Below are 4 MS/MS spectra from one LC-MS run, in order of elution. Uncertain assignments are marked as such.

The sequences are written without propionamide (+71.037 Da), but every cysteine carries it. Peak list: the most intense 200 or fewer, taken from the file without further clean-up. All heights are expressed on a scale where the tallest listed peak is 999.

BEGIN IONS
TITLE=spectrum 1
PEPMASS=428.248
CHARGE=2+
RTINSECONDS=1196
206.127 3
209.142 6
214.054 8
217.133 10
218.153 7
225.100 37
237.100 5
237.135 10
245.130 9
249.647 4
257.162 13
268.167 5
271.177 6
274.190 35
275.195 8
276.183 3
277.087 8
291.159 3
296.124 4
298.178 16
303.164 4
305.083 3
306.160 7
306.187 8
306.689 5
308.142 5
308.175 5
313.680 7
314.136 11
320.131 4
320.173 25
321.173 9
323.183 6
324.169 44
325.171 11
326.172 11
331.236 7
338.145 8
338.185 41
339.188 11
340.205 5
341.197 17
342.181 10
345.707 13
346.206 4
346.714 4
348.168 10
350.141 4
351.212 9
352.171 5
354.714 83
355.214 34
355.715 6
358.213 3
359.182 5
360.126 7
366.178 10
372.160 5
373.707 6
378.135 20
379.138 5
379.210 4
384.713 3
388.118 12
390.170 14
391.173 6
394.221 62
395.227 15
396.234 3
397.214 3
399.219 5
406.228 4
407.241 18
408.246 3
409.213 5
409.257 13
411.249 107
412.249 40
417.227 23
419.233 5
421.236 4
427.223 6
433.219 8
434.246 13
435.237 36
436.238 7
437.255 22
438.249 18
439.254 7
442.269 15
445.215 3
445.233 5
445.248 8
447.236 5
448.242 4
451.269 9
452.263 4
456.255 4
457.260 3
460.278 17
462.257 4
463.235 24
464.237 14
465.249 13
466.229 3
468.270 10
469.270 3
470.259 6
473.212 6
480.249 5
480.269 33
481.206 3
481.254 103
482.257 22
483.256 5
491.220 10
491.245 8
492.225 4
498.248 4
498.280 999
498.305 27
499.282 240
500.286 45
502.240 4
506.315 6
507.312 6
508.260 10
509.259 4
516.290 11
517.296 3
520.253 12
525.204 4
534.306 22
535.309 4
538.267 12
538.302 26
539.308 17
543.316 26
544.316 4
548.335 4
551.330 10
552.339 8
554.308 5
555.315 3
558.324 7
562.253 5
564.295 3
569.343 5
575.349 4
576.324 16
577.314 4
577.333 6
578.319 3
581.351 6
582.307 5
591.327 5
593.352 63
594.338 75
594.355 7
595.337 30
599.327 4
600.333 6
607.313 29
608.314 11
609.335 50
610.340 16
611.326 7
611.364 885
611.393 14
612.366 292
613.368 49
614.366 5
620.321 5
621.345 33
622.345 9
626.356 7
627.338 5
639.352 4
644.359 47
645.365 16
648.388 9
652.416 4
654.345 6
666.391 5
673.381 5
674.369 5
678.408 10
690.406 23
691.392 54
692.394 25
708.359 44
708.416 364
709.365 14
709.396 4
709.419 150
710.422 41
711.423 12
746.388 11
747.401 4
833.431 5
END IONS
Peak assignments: y_2 +VR = 274.19; y_3 +H = 411.25; y_4 +S = 498.28; y_4++ = 249.65; y_5 +I = 611.36; y_5++ = 306.19; y_6 +P = 708.42; y_6++ = 354.71; b_2 +FP = 245.13; b_3 +I = 358.21; b_4 +S = 445.25; b_5 +H = 582.31; b_6++ +V = 341.20; y_2-NH3 = 257.16; y_3-NH3 = 394.22; y_4-H2O = 480.27; y_4-NH3 = 481.25; y_5-H2O = 593.35; y_5-NH3 = 594.34; y_6-H2O = 690.41; y_6-NH3 = 691.39; y_6-H2O++ = 345.71; b_3-H2O = 340.21; b_5-H2O = 564.30; a_2 = 217.13; a_5 = 554.31; int HV-CO = 209.14; int SH = 225.10; int HV = 237.14; int PIS = 298.18; int SHV-H2O = 306.16; int ISH-H2O = 320.17; int SHV = 324.17; int ISH = 338.19; int PISH = 435.24; int ISHV = 437.26; int PISHV = 534.31; y_2 iso1 = 275.20; y_5++ iso1 = 306.69; int ISH-H2O iso1 = 321.17; int SHV iso1 = 325.17; int ISH iso1 = 339.19; y_6-H2O++ iso1 = 346.21; y_6++ iso1 = 355.21; y_6++ iso2 = 355.72; y_3-NH3 iso1 = 395.23; y_3-NH3 iso2 = 396.23; y_3 iso1 = 412.25; int PISH iso1 = 436.24; y_4-NH3 iso1 = 482.26; y_4-NH3 iso2 = 483.26; y_4 iso1 = 499.28; y_4 iso2 = 500.29; int PISHV iso1 = 535.31; a_5 iso1 = 555.32; y_5-H2O iso1 = 594.36; y_5-NH3 iso1 = 595.34; y_5 iso1 = 612.37; y_5 iso2 = 613.37; y_5 iso3 = 614.37; y_6-NH3 iso1 = 692.39; y_6 iso1 = 709.42; y_6 iso2 = 710.42; y_6 iso3 = 711.42
Suggested sequence: FPISHVR
Conf.: 99%
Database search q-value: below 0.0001; Specificity: one end was not made by the enzyme

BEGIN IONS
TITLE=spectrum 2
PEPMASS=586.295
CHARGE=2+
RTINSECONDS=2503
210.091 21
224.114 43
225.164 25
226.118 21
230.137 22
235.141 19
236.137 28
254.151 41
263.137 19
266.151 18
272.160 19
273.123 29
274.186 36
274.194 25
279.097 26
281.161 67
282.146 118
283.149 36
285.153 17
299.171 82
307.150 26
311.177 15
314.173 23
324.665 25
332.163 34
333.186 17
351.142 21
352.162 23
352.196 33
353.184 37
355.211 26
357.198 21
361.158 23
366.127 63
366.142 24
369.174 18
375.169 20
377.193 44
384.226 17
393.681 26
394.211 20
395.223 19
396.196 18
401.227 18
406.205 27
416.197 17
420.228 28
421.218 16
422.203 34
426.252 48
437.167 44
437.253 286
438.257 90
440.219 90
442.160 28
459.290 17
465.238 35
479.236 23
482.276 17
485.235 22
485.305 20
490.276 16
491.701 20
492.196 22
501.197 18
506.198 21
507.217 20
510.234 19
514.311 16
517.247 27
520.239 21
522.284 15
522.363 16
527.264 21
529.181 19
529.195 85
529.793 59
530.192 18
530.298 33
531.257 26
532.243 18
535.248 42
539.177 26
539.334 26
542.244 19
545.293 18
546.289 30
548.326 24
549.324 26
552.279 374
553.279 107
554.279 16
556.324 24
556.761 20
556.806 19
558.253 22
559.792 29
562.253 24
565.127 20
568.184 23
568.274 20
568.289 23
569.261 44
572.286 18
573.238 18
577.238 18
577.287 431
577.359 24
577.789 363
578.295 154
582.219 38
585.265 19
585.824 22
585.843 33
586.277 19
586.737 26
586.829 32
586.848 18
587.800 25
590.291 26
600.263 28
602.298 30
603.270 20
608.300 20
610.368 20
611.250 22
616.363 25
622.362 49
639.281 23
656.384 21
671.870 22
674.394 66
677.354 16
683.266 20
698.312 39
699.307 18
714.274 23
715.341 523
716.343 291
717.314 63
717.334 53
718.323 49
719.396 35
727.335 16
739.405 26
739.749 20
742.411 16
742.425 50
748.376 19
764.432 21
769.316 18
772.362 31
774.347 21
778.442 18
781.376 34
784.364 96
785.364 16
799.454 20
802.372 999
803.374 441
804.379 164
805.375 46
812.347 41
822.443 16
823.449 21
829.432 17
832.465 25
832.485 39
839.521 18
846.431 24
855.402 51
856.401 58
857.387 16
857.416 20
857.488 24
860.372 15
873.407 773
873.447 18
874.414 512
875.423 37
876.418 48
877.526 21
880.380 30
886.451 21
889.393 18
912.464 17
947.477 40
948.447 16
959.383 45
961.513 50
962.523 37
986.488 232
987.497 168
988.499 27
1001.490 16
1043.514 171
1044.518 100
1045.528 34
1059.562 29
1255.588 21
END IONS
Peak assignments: y_2 +VR = 274.19; y_3 +Y = 437.25; y_4 +D = 552.28; y_5 +Y = 715.34; y_6 +S = 802.37; y_7 +A = 873.41; y_8 +L = 986.49; y_9 +G = 1043.51; b_3 +QGL = 299.17; y_3-NH3 = 420.23; y_4-NH3 = 535.25; y_5-NH3 = 698.31; y_6-H2O = 784.36; y_7-H2O = 855.40; y_8-NH3++ = 485.24; b_3-H2O = 281.16; b_3-NH3 = 282.15; b_4-H2O = 352.20; b_4-NH3 = 353.18; b_5-NH3 = 440.22; b_6-H2O = 602.30; b_6-NH3 = 603.27; b_7-H2O = 717.31; b_8-H2O = 880.38; parent-H2O++ = 577.29; int LAS-H2O = 254.15; int YV = 263.14; int LAS = 272.16; int YD = 279.10; int SYD = 366.13; int ASYD = 437.17; int YDY = 442.16; int SYDY = 529.20; b_3-NH3 iso1 = 283.15; y_3 iso1 = 438.26; y_4 iso1 = 553.28; y_4 iso2 = 554.28; parent-H2O++ iso1 = 577.79; parent-H2O++ iso2 = 578.30; y_5 iso1 = 716.34; b_7-H2O iso1 = 718.32; y_6-H2O iso1 = 785.36; y_6 iso1 = 803.37; y_6 iso2 = 804.38; y_6 iso3 = 805.38; y_7 iso1 = 874.41; y_7 iso2 = 875.42; y_8 iso1 = 987.50; y_8 iso2 = 988.50; y_9 iso1 = 1044.52; y_9 iso2 = 1045.53
Suggested sequence: QGLASYDYVR
Conf.: 99%
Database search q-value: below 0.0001; Specificity: one end was not made by the enzyme

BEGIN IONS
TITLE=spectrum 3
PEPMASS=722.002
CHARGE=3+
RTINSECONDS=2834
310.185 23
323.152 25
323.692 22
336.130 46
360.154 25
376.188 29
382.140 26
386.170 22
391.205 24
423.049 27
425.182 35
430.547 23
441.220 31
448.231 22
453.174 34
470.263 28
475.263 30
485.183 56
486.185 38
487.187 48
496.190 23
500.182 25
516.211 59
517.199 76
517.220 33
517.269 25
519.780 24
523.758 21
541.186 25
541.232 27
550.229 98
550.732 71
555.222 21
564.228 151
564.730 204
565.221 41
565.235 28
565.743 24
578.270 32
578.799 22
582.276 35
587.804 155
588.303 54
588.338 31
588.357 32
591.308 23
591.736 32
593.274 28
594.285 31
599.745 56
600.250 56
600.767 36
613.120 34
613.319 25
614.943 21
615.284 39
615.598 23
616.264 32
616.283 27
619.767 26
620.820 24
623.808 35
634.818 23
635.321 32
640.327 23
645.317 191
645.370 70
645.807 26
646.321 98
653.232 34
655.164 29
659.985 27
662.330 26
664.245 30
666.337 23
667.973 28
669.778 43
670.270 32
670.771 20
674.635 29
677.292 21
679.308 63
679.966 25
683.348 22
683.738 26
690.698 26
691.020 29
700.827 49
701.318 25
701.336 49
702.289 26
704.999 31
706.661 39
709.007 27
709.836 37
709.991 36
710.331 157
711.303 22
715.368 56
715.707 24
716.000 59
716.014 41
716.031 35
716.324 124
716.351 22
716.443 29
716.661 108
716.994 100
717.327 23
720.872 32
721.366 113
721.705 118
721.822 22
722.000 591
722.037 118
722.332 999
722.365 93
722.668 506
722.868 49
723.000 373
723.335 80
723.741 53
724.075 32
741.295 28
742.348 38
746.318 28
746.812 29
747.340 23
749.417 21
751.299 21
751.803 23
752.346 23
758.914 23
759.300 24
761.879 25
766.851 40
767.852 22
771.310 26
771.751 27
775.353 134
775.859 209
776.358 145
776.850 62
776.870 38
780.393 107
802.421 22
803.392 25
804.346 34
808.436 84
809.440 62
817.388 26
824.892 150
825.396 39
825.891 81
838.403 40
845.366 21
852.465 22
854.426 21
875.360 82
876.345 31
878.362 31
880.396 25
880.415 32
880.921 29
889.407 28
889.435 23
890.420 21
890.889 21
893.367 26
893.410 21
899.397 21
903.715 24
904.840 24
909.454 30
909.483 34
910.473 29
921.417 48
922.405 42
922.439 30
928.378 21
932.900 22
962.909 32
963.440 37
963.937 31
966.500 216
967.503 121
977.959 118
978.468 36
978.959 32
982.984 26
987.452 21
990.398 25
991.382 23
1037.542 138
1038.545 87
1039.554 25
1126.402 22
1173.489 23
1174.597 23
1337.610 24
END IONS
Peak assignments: y_4 = 475.26; y_6 +GL = 645.37; y_7 +Y = 808.44; y_8 +T = 909.48; y_9 +G = 966.50; y_10 +A = 1037.54; y_11 +H = 1174.60; y_11++ = 587.80; y_12++ +D = 645.32; y_13++ +E = 709.84; y_14++ +M = 775.35; y_15++ +V = 824.89; y_16++ +E(-h2o) = 880.42; y_18+++ +EF = 679.31; b_4 = 516.21; b_5 +V = 615.28; b_6 +M = 746.32; b_7 +E = 875.36; b_8 +D = 990.40; b_9++ +H = 564.23; b_10++ +A = 599.75; b_15++ = 845.37; y_11-H2O++ = 578.80; y_13-H2O++ = 700.83; y_13-NH3++ = 701.32; y_14-NH3++ = 766.85; b_9-H2O++ = 555.22; b_12-H2O++ = 669.78; b_12-NH3++ = 670.27; b_13-H2O++ = 751.30; b_13-NH3++ = 751.80; parent-H2O+++ = 716.00; parent-NH3+++ = 716.32; parent+++ = 722.00; int EDH = 382.14; int EDHA = 453.17; b_9++ iso1 = 564.73; b_9++ iso2 = 565.24; y_11++ iso1 = 588.30; b_10++ iso1 = 600.25; b_5 iso1 = 616.28; b_12-NH3++ iso1 = 670.77; parent-NH3+++ iso1 = 716.66; parent-NH3+++ iso2 = 716.99; parent-NH3+++ iso3 = 717.33; parent+++ iso1 = 722.33; parent+++ iso2 = 722.67; parent+++ iso3 = 723.00; y_14++ iso1 = 775.86; y_14++ iso2 = 776.36; y_7 iso1 = 809.44; y_15++ iso1 = 825.40; y_16++ iso1 = 880.92; y_9 iso1 = 967.50; y_10 iso1 = 1038.55; y_10 iso2 = 1039.55
Suggested sequence: QEFE(-h2o)VMEDHAGTYGLGDRK
Conf.: 45%
Other candidates: QE(-h2o)FEVMEDHAGTYGLGDRK (40%)
The site of the modification is ambiguous.

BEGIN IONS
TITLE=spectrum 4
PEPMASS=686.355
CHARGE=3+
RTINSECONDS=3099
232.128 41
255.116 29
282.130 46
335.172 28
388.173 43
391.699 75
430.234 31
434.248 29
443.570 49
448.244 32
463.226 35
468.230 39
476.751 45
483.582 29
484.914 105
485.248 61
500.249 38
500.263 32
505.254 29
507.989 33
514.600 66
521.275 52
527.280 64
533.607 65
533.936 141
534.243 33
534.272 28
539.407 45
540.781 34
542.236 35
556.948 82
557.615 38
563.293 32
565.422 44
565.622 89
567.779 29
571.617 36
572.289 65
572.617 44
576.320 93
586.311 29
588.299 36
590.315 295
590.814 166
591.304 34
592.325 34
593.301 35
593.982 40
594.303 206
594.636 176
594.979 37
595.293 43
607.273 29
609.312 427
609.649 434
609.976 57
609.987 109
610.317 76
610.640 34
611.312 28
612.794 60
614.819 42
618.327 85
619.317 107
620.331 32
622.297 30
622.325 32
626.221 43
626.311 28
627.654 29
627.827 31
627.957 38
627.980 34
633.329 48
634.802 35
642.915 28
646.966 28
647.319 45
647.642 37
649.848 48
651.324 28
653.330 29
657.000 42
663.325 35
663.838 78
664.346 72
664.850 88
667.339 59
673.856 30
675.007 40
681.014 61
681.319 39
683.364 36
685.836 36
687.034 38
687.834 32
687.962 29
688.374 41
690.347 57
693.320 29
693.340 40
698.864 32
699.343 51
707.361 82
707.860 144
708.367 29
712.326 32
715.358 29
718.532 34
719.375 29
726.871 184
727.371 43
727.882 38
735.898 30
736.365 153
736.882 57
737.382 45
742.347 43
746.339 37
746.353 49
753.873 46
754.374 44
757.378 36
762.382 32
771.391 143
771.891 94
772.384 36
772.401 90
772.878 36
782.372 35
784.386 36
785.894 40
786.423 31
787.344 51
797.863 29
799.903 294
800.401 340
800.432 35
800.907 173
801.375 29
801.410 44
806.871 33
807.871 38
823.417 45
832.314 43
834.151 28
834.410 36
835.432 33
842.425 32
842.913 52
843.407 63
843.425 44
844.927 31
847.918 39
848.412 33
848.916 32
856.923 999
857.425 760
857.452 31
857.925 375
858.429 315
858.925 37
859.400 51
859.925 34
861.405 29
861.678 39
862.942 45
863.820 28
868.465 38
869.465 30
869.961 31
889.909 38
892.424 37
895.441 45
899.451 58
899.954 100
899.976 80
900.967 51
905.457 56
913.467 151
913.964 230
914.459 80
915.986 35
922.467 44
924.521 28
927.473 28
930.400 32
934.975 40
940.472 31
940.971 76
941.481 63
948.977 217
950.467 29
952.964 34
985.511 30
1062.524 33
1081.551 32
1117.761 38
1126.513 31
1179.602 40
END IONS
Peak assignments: y_3 +AAA = 232.13; y_18++ = 785.89; y_20+++ +EQ = 609.98; b_7 = 782.37; b_7++ = 391.70; b_8++ +L = 448.24; b_9++ +G = 476.75; b_10++ +G = 505.25; b_11++ +A = 540.78; b_12 +V = 1179.60; b_12++ = 590.32; b_13++ +F = 663.84; b_14++ +S = 707.36; b_16++ +GA = 771.39; b_17++ +G = 799.90; b_18++ +N = 856.92; b_19++ +I = 913.47; b_20++ +A = 948.98; y_10-NH3 = 861.41; y_20-H2O++ = 905.46; b_9-NH3++ = 468.23; b_11-H2O = 1062.52; b_15-H2O++ = 726.87; b_16-H2O++ = 762.38; b_18-H2O++ = 847.92; b_20-NH3++ = 940.47; b_12++ iso1 = 590.81; b_15-H2O++ iso1 = 727.37; b_16++ iso1 = 771.89; b_17++ iso1 = 800.40; b_17++ iso2 = 800.91; b_17++ iso3 = 801.41; b_18-H2O++ iso1 = 848.41; b_18-H2O++ iso2 = 848.92; b_18++ iso1 = 857.43; b_18++ iso2 = 857.93; b_18++ iso3 = 858.43; b_19++ iso1 = 913.96; b_19++ iso2 = 914.46
Suggested sequence: TKEQASHLGGAVFSGAGNIAAA
Conf.: 99%
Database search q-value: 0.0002; Specificity: one end was not made by the enzyme

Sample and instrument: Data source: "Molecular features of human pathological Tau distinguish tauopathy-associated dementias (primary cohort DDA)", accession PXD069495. Organism: Homo sapiens. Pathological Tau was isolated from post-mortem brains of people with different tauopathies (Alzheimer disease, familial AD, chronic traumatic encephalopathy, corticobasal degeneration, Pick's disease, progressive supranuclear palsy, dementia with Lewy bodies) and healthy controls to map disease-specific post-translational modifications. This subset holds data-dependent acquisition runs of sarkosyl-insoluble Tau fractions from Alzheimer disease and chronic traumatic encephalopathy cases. Cortex homogenised, sarkosyl-insoluble fraction isolated by ultracentrifugation, FASP trypsin digestion with acrylamide alkylation, C18 desalting; nanoElute C18 90 min gradient on timsTOF Pro in DDA-PASEF mode. Digestion enzyme: trypsin. Run on timsTOF Pro.